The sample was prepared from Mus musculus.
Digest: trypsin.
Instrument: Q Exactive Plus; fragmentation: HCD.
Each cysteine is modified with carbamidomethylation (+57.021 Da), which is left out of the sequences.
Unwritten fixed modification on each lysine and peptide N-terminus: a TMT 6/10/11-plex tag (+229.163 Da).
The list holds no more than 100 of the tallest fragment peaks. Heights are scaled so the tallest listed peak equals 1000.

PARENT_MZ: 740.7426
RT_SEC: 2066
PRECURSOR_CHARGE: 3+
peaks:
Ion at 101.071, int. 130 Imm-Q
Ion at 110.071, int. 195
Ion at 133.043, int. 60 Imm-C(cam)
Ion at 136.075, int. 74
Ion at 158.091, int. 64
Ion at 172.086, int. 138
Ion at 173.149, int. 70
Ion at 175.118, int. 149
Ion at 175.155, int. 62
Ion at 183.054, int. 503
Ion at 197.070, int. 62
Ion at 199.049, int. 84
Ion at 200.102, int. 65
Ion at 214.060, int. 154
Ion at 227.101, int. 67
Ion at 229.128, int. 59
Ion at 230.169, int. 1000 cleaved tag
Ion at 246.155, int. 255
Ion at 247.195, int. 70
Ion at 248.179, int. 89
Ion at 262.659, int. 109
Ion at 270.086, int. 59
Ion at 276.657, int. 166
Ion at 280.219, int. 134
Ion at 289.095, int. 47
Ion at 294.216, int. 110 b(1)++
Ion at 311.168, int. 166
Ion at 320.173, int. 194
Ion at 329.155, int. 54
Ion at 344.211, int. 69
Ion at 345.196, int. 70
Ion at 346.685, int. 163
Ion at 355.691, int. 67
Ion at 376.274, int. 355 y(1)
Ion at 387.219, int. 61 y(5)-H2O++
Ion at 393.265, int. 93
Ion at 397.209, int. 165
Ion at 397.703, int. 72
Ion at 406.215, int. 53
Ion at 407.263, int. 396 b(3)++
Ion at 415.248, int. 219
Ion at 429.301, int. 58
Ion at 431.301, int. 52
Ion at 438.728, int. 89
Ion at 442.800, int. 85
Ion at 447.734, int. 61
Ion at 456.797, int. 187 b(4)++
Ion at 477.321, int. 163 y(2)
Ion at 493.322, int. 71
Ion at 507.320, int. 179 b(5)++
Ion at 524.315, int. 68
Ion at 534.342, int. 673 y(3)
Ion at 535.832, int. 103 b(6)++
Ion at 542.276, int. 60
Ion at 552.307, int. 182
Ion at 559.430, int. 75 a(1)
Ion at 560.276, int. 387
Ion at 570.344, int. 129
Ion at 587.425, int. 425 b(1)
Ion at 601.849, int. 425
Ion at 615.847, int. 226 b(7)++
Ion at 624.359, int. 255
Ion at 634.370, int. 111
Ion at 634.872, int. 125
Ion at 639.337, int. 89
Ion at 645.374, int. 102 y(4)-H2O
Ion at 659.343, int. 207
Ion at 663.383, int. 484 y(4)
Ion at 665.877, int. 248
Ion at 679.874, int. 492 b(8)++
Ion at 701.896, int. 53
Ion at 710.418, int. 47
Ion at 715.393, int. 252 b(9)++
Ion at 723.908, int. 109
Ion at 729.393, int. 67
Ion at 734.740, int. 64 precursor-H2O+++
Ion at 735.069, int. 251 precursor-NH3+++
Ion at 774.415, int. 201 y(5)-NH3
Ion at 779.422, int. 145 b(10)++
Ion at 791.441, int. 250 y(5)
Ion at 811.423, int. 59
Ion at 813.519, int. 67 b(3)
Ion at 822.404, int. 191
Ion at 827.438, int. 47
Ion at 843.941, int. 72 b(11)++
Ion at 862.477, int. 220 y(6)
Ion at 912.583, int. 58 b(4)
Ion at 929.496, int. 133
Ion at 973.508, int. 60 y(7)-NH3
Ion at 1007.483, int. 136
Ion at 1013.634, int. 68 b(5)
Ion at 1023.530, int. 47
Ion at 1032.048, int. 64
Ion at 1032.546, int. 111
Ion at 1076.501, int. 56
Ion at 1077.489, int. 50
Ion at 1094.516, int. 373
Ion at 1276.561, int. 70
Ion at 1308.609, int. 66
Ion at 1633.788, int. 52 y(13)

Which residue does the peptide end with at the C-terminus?
K = lysine.

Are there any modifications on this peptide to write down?
The answer is no.

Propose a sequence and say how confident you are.
1) KPEVTGCQAQEGTK (99%)

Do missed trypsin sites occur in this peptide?
No.

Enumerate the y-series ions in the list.
y1, y2, y3, y4, y5, y6 and y13.

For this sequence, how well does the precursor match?
By calculation the m/z is 740.7469, which means an error of -5.8 ppm.